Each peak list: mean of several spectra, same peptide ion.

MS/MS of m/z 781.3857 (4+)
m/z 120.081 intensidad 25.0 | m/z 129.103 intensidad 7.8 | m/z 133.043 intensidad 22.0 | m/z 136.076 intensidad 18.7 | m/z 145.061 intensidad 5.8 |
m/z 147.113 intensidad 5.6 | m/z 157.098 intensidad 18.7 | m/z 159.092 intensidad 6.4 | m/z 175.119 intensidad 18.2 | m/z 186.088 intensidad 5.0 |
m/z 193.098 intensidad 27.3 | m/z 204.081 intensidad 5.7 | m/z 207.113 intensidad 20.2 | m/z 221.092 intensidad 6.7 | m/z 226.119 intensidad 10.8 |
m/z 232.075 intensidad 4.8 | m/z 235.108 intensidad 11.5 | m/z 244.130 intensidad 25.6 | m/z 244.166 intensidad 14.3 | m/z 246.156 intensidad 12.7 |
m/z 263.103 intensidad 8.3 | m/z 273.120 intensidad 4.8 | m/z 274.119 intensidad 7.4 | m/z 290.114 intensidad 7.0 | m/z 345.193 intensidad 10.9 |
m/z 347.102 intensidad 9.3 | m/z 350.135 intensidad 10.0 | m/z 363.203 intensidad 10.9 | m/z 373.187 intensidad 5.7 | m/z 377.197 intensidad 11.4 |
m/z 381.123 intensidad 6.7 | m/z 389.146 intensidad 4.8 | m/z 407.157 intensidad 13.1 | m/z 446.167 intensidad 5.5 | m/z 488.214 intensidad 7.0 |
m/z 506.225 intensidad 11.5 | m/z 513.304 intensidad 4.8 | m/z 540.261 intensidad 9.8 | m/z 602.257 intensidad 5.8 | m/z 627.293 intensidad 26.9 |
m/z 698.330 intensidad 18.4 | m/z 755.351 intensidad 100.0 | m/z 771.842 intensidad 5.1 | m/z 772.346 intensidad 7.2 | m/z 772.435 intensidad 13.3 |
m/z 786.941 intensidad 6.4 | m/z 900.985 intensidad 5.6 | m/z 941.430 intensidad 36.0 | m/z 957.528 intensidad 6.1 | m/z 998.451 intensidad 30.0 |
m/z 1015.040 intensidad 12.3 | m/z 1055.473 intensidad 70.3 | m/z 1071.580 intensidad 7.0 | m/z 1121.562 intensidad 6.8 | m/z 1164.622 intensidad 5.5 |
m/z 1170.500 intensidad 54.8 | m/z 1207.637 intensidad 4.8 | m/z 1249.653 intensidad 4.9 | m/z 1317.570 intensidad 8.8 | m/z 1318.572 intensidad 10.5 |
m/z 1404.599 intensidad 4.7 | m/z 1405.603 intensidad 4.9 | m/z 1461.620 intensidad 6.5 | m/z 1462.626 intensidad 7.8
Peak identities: 147.113 y1 +K | 244.166 y2 +P | 513.304 y5 +PTA | 1121.562 y10 | 1249.653 y11 +K | 786.941 y14++ +PLI | 900.985 y16++ +NN | 957.528 y17++ +L | 1015.040 y18++ +D | 1071.580 y19++ +L | 1207.637 y22++ +SGQ | 221.092 b2 +GY | 381.123 b3 +C(+57.02) | 129.103 y1-H2O | 193.098 a2 | 133.043 C(cam) immonium | 136.076 Y immonium
Sequence: GYC(+57.02)ADAASGQLDLNNPLIKHDLENPTAPK (confidence 90%)
Modified residues: carbamidomethylation on C3 | Theoretical neutral mass: 3121.5139 Da | Taxon: Escherichia coli | Stretches of unproven order: G1-Y2, A4-A7, S8-Q10, P16-I18, H20-N24, P25-A27

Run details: The specimen is from Escherichia coli. Note that fragmentation was by HCD.